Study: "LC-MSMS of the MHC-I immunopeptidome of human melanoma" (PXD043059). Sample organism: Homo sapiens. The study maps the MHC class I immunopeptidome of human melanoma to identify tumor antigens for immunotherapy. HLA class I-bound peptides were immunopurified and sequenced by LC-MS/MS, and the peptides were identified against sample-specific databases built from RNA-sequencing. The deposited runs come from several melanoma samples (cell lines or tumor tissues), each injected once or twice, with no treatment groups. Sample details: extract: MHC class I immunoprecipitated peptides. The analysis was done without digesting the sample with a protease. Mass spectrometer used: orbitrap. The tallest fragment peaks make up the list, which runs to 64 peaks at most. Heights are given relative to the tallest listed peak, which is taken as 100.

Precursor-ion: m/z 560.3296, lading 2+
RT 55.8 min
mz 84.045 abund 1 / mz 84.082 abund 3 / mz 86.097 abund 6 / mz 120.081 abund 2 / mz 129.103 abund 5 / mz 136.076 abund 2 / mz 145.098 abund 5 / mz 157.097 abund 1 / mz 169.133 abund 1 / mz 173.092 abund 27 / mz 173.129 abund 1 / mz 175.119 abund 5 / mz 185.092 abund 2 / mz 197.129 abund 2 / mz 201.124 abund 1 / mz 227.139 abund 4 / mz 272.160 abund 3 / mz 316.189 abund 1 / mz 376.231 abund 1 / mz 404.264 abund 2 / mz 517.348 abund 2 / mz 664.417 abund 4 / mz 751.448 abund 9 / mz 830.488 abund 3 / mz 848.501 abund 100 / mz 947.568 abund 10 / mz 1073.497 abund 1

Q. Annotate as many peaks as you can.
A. 175.119 y1, 404.264 y3, 517.348 y4, 664.417 y5, 751.448 y6, 376.231 y6²⁺, 848.501 y7, 947.568 y8, 173.092 b2, 272.160 b3, 830.488 y7-H2O, 145.098 a2, 157.097 internal-PS-CO, 169.133 internal-VP-CO, 185.092 internal-PS, 197.129 internal-VP, 84.082 imm(K-NH3), 86.097 imm(L/I), 120.081 imm(F)

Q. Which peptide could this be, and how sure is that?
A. TAVPSFLTKR
How sure: 99%